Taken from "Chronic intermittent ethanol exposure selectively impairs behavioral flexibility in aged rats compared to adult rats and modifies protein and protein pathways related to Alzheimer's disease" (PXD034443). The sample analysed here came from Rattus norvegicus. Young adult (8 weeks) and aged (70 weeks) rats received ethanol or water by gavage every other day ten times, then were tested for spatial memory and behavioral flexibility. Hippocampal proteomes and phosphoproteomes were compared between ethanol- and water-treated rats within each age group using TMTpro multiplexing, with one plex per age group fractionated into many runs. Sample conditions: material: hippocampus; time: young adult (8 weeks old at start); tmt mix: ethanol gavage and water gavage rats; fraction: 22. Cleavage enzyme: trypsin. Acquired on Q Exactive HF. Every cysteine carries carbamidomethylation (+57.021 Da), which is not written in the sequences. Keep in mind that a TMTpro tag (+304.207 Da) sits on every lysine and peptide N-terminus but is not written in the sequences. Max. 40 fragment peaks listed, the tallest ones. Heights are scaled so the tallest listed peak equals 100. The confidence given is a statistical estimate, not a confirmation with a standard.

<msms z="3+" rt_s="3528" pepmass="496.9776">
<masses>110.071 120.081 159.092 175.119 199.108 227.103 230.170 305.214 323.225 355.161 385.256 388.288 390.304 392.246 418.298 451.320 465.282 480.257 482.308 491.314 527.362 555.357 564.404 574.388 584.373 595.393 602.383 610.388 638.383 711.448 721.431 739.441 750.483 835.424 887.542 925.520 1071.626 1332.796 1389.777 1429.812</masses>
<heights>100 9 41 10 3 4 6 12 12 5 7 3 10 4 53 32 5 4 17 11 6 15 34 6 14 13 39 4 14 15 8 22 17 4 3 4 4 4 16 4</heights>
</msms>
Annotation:
451.320: y1 +K
564.404: y2 +L
750.483: y3 +W
887.542: y4 +H
1071.626: y6 +PS
418.298: b1 +L
602.383: b3 +PS
739.441: b4 +H
925.520: b5 +W
584.373: b3-H2O
721.431: b4-H2O
390.304: a1
574.388: a3
711.448: a4
110.071: immonium H
159.092: immonium W
305.214: cleaved tag
ID: LPSHWLK, very strong, 99%
Monoisotopic mass: 1487.9110 Da
Matched intensity: 69%
Cleavages seen: 5 of 6
Protein match: Polybromo 1 (Pbrm1, A0A8I5ZMW9)
Position in protein: 1664-1670
Protein's organism: Rattus norvegicus
Residues whose order the peaks leave open: P2-S3